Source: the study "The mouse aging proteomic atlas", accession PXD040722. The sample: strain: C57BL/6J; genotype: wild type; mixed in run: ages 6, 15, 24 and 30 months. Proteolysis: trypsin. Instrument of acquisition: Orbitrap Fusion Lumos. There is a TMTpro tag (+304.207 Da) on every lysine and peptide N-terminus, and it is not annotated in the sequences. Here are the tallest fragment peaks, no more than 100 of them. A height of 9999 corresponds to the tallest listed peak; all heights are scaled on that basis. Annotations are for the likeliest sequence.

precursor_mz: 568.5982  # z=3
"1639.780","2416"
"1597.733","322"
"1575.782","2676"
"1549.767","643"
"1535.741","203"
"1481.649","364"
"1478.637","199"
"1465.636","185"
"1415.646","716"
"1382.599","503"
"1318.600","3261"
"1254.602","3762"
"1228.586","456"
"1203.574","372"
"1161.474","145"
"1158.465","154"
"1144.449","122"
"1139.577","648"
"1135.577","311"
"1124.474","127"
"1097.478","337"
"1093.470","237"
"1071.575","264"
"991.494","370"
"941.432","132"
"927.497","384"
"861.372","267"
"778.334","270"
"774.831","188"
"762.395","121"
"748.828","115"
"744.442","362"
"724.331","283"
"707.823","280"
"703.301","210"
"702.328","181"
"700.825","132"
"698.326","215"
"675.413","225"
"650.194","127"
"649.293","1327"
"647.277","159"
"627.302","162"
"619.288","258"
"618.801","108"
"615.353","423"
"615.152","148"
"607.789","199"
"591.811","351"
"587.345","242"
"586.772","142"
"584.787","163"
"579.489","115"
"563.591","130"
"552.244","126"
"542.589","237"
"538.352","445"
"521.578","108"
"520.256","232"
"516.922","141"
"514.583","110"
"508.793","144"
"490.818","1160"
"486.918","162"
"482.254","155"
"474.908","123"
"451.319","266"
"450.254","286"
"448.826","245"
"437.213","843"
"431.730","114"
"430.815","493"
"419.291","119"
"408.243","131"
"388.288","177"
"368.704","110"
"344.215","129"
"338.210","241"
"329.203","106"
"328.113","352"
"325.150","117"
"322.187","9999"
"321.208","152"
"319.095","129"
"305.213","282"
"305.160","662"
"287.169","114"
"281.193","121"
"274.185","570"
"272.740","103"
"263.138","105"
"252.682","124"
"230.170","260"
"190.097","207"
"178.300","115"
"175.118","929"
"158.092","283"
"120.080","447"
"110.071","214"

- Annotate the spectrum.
  322.187 = y2; 1318.600 = b9-CH4SO; 649.293 = y5; 175.118 = y1; 437.213 = y3; 305.160 = y2-NH3; 1382.599 = b9; 120.080 = imm F; 615.353 = b3-NH3; 1203.574 = b8-CH4SO; 991.494 = b6-CH4SO; 328.113 = internal PDD; 158.092 = y1-NH3; 305.213 = cleaved tag; 778.334 = y6; 861.372 = y7-CH4SO; 552.244 = y4; 325.150 = y5++

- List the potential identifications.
  RNGM(+15.99)M(+15.99)EPDDFR (confidence 0.99)

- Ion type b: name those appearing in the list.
  b9.

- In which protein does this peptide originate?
  Alpha-actinin-3 (Actn3, O88990), residues 775 to 785.

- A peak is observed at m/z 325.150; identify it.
  Ion y5++ is the peak at m/z 325.150: the last 5 residues (PDDFR), charge 2+.

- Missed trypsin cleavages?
  Uncut after R1; total 1.